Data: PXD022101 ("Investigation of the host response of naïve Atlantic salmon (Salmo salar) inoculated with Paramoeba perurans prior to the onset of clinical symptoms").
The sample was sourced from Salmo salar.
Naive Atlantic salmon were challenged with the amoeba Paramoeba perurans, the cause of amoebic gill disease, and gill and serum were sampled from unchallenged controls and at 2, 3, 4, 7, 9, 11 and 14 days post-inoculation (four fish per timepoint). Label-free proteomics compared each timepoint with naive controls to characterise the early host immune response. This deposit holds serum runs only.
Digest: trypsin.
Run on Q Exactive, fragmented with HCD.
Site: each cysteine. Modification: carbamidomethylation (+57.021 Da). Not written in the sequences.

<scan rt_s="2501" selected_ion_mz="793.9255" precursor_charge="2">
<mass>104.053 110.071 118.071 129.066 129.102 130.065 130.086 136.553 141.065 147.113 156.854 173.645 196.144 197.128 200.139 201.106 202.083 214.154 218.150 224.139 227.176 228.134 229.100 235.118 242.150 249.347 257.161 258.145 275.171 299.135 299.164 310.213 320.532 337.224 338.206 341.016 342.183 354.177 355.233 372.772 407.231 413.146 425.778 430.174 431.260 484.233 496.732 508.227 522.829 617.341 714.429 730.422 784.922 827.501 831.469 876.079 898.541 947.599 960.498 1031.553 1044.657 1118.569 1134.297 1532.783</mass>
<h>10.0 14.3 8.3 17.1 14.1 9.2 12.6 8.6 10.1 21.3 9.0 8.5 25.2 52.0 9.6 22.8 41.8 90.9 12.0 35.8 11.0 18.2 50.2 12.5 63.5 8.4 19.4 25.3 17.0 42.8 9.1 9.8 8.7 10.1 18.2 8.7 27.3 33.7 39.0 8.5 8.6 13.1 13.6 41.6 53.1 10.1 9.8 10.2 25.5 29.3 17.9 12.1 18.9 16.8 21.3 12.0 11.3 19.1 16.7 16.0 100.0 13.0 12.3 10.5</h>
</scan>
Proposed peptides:
1. QLINSAETLWGVQK	fairly high
Theoretical neutral mass: 1585.8464 Da; Error: -6.3 ppm; Explained intensity: 39%; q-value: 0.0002; Protein: L-lactate dehydrogenase (ldha, B5DG39); Residues: 315-328; Taxon: Salmo salar; Precursor neutral mass: 1585.836 Da
Peak annotations:
- y1-H2O, 129.102
- y1-NH3, 130.086
- y1, 147.113
- a2, 214.154
- b2-H2O, 224.139
- b2, 242.150
- y2-H2O, 257.161
- y2-NH3, 258.145
- y2, 275.171
- b3-H2O, 337.224
- b3-NH3, 338.206
- b3, 355.233
- y7-H2O^2, 407.231
- y4, 431.260
- y5, 617.341
- y6, 730.422
- prec-H2O^2, 784.922
- y7, 831.469
- y9, 1031.553
- y10, 1118.569
Likely co-fragmented peptide: SNPMLPPHVVLAIAK (2+, m/z 793.96): b2 202.083, y2 218.150, b3 299.135, b4 430.174, y9 947.599, y10 1044.657